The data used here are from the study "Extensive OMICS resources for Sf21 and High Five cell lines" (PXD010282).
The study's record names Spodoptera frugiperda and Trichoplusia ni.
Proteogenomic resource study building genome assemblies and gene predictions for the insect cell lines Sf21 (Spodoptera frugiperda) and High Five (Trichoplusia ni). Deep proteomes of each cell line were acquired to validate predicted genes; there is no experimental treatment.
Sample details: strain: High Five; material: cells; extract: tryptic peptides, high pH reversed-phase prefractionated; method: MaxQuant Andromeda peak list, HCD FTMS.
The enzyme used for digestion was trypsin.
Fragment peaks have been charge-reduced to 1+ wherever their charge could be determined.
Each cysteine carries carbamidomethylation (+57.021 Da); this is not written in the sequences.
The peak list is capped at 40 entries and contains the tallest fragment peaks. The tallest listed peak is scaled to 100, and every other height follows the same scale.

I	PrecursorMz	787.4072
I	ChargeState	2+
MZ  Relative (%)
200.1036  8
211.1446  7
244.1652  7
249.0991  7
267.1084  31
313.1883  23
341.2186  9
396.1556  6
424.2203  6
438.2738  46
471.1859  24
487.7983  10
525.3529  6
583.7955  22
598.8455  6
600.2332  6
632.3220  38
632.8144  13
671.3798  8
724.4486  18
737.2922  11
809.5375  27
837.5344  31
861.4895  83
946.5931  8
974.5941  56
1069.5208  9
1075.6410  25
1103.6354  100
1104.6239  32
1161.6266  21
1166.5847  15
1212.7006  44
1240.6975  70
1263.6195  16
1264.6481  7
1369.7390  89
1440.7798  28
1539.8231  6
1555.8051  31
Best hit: RAALLAQLHEHEAD
Estimated confidence: 99%
Molecular formula: C67H108N22O22 | Theoretical neutral mass: 1572.8009 Da | Matched intensity: 62% | Measured neutral mass: 1572.800 Da | Residues whose order the peaks leave open: R1-L5, A6-Q7
Matched peaks:
ion	m/z
b10	1103.6354
b12	1369.7390
b11	1240.6975
b9	974.5941
a11	1212.7006
int. HE	267.1084
b8	837.5344
b13	1440.7798
a8	809.5375
a10	1075.6410
y4	471.1859
int. LAQ	313.1883
b7	724.4486
y6	737.2922
b9²⁺	487.7983
a9	946.5931
int. AQ	200.1036
int. HE-H2O	249.0991
int. EHE	396.1556
y5	600.2332
b5	525.3529